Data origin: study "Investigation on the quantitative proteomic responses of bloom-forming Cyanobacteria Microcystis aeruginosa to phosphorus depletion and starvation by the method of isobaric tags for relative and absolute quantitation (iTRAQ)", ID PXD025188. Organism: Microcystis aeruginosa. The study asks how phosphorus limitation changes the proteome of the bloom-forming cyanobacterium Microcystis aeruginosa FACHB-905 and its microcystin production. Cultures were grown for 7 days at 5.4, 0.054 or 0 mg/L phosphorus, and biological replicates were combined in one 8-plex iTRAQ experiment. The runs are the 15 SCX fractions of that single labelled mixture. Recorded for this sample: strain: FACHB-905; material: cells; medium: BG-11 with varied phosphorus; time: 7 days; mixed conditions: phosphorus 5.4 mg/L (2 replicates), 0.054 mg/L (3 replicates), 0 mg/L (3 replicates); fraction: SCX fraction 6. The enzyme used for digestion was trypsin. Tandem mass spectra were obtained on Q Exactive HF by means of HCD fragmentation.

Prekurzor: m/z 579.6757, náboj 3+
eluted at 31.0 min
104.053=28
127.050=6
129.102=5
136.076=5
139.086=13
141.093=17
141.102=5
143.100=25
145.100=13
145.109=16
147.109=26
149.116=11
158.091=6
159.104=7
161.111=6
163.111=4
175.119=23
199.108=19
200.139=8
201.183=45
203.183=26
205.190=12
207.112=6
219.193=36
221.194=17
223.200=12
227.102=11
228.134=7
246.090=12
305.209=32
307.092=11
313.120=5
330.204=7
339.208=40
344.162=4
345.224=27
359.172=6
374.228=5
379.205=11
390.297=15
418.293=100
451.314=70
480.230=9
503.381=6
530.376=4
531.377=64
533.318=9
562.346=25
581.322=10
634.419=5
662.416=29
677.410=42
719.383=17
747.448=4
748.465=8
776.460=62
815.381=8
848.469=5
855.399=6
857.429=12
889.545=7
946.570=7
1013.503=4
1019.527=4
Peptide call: [iTRAQ8plex]-ILMNIGNPEK[iTRAQ8plex]
Probability correct: 99%
Molecular formula: C63[13C]14H133N19[15N]2O21S
Monoisotopic mass: 1736.0116 Da
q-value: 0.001
Measured neutral mass: 1736.005 Da
Order not fixed by the main ion series: P8-E9
Ion assignments: 451.314 = y1, 677.410 = y3, 339.208 = y3++, 848.469 = y5, 418.293 = b1, 531.377 = b2, 662.416 = b3, 776.460 = b4, 889.545 = b5, 946.570 = b6, 562.346 = y2-H2O, 330.204 = y3-H2O++, 390.297 = a1, 503.381 = a2, 634.419 = a3, 748.465 = a4, 199.108 = internal PE-CO, 200.139 = internal NI-CO, 227.102 = internal PE, 228.134 = internal NI, 246.090 = internal MN, 359.172 = internal LMN, 104.053 = M immonium, 305.209 = cleaved tag